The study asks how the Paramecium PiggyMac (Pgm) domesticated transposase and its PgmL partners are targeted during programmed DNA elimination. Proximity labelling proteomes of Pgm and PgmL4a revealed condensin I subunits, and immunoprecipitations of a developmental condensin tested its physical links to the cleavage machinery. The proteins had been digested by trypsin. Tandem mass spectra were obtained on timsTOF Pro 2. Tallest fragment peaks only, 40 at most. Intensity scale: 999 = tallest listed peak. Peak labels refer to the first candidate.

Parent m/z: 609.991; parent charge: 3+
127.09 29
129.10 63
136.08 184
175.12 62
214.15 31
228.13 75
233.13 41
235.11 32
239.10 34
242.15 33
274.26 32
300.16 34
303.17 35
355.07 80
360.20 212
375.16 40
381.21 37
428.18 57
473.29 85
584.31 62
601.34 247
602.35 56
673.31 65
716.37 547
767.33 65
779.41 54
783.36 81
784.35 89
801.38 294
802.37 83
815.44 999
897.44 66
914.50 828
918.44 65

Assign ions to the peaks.
175.12: y1, 303.17: y2, 360.20: y3, 473.29: y4, 601.34: y5, 716.37: y6, 815.44: y7, 914.50: y8, 228.13: b2, 673.31: b6, 801.38: b7, 584.31: y5-NH3, 783.36: b7-H2O, 784.35: b7-NH3, 897.44: b8-NH3, 214.15: int(QI-CO), 242.15: int(QI)

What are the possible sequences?
1. LNTETNQIVVDQIGQR	very strong